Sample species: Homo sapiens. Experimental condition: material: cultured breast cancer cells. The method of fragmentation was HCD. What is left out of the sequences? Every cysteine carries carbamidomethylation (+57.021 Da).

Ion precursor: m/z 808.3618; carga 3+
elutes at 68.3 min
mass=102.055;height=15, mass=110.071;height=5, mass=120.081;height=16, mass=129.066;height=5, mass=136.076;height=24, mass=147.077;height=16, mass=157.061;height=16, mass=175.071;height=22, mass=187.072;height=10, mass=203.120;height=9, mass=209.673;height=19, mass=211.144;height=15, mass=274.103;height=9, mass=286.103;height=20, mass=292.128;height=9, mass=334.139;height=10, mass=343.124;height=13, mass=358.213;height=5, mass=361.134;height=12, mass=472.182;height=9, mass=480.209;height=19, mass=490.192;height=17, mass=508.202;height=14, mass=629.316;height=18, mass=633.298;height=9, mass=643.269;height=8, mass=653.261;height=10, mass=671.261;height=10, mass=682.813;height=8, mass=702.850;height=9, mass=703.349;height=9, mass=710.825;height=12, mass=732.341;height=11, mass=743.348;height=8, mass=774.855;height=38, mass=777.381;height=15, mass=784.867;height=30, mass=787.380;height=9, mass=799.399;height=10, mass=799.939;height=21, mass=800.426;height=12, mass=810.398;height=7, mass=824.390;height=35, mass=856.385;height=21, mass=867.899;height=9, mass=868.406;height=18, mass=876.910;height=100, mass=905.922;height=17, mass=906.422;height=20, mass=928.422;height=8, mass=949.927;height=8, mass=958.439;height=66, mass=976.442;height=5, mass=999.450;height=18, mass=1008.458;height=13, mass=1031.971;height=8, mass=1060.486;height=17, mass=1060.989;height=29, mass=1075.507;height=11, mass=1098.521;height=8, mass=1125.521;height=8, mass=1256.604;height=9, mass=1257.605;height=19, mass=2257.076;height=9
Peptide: SSEGFYPSPQHMVQTNHYQVS [strong, 90%]
Formula: C106H151N29O35S; Theoretical neutral mass: 2422.0648 Da; Mass error: -0.5 ppm; Intensity explained: 57%; Taxon: Homo sapiens; Order not fixed by the main ion series: P7-S8, P9-M12, Q14-N16, H17-S21
Ion assignments:
mass=102.055;height=15 <Imm-E>, mass=110.071;height=5 <Imm-H>, mass=120.081;height=16 <Imm-F>, mass=129.066;height=5 <none>, mass=136.076;height=24 <Imm-Y>, mass=147.077;height=16 <a2>, mass=157.061;height=16 <b2-H2O>, mass=175.071;height=22 <b2>, mass=187.072;height=10 <internal EG>, mass=203.120;height=9 <none>, mass=209.673;height=19 <none>, mass=211.144;height=15 <none>, mass=274.103;height=9 <internal SEG>, mass=286.103;height=20 <b3-H2O>, mass=292.128;height=9 <internal YQ>, mass=334.139;height=10 <internal EGF>, mass=343.124;height=13 <b4-H2O>, mass=358.213;height=5 <none>, mass=361.134;height=12 <b4>, mass=472.182;height=9 <none>, mass=480.209;height=19 <y8-NH3(2+)>, mass=490.192;height=17 <b5-H2O>, mass=508.202;height=14 <b5>, mass=629.316;height=18 <none>, mass=633.298;height=9 <y5>, mass=643.269;height=8 <a6>, mass=653.261;height=10 <b6-H2O>, mass=671.261;height=10 <b6>, mass=682.813;height=8 <none>, mass=702.850;height=9 <none>, mass=703.349;height=9 <none>, mass=710.825;height=12 <none>, mass=732.341;height=11 <none>, mass=743.348;height=8 <none>, mass=774.855;height=38 <none>, mass=777.381;height=15 <none>, mass=784.867;height=30 <y13(2+)>, mass=787.380;height=9 <none>, mass=799.399;height=10 <none>, mass=799.939;height=21 <none>, mass=800.426;height=12 <none>, mass=810.398;height=7 <none>, mass=824.390;height=35 <none>, mass=856.385;height=21 <none>, mass=867.899;height=9 <y15-H2O(2+)>, mass=868.406;height=18 <y15-NH3(2+)>, mass=876.910;height=100 <y15(2+)>, mass=905.922;height=17 <none>, mass=906.422;height=20 <none>, mass=928.422;height=8 <none>, mass=949.927;height=8 <y16-NH3(2+)>, mass=958.439;height=66 <y16(2+)>, mass=976.442;height=5 <y8>, mass=999.450;height=18 <none>, mass=1008.458;height=13 <none>, mass=1031.971;height=8 <y17(2+)>, mass=1060.486;height=17 <y18(2+)>, mass=1060.989;height=29 <y18(2+) isotope>, mass=1075.507;height=11 <y9>, mass=1098.521;height=8 <none>, mass=1125.521;height=8 <none>, mass=1256.604;height=9 <none>, mass=1257.605;height=19 <none>, mass=2257.076;height=9 <none>